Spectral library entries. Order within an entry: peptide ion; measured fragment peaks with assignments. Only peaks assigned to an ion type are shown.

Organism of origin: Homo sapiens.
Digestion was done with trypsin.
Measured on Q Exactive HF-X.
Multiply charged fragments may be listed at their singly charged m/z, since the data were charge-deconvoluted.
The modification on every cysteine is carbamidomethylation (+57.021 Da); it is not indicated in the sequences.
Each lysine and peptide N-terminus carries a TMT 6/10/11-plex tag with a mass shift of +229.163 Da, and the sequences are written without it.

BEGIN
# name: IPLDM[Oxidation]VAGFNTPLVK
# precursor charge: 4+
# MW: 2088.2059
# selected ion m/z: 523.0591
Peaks
"120.081","100" = imm(F)
"230.170","10" = cleaved tag
"343.255","9" = b1
"376.275","11" = y1
"475.343","9" = y2
"553.391","2" = b3
"588.427","3" = y3
"668.418","7" = b4
"685.480","4" = y4
"815.453","2" = b5
END
Chance of being right: 0.99

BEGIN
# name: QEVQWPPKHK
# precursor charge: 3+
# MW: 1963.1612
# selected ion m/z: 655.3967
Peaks
"101.071","6" = imm(Q)
"110.071","10" = imm(H)
"159.092","8" = imm(W)
"230.170","100" = cleaved tag
"330.234","15" = a1
"358.229","44" = b1
"376.276","46" = y1
"487.273","10" = b2
"586.340","6" = b3
"714.399","15" = b4
"1064.702","18" = y5
END
Chance of being right: 0.99

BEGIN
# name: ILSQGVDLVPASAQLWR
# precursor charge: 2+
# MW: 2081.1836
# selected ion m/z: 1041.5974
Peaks
"175.119","26" = y1
"230.170","100" = cleaved tag
"315.259","40" = a1
"343.254","65" = b1
"344.172","10" = y2-NH3
"455.225","11" = internal-PASAQ
"456.338","41" = b2
"543.371","22" = b3
"568.309","10" = internal-PASAQL
"671.429","15" = b4
"728.450","19" = b5
"827.519","12" = b6
"911.475","10" = y8-NH3
"928.499","61" = y8
"942.546","54" = b7
"1027.567","12" = y9
"1055.630","32" = b8
"1140.651","53" = y10
"1154.698","36" = b9
"1255.678","20" = y11
"1411.768","27" = y13
"1522.808","8" = y14-NH3
"1626.858","35" = y15
"1739.942","31" = y16
END
Chance of being right: 0.99